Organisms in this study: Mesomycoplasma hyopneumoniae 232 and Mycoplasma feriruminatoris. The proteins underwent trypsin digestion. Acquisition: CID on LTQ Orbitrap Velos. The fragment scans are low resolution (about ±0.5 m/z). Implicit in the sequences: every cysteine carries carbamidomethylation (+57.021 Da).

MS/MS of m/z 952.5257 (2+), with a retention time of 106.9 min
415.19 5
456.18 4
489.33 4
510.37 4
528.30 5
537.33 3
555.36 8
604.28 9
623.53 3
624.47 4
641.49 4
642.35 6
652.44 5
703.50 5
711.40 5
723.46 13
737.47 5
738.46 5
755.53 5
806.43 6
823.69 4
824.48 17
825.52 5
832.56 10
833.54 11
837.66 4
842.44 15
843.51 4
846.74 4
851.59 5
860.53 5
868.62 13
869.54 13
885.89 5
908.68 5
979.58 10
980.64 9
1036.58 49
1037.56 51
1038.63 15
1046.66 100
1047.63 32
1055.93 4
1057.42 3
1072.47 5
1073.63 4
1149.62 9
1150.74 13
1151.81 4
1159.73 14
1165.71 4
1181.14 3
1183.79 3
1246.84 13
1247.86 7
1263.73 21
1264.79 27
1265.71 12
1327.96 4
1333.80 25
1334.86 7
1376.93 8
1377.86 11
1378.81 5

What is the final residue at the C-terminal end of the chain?
K = lysine.

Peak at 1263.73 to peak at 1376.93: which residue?
Here the gap is 113.20, a match for leucine or isoleucine (L/I) with its residue mass of 113.08.

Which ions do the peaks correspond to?
489.33 is y4 | 604.28 is y5 +D | 703.50 is y6 +V | 832.56 is y7 +E | 979.58 is y8 +F | 1036.58 is y9 +G | 1149.62 is y10 +L | 1263.73 is y11 +N | 1376.93 is y12 +I | 415.19 is b4 | 528.30 is b5 +L | 641.49 is b6 +I | 755.53 is b7 +N | 868.62 is b8 +L | 510.37 is b5-H2O | 737.47 is b7-H2O | 851.59 is b8-NH3 | 908.68 is b9-NH3 | 1183.79 is b11-H2O

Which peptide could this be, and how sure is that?
- VIDSLINLGFEVDQITK | secure

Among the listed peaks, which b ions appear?
b4, b5, b6, b7 and b8.

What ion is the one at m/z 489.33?
Identity of m/z 489.33: y4 - the last 4 residues (QITK), charge 1+.

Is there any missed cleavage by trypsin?
None.

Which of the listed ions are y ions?
y4, y5, y6, y7, y8, y9, y10, y11 and y12.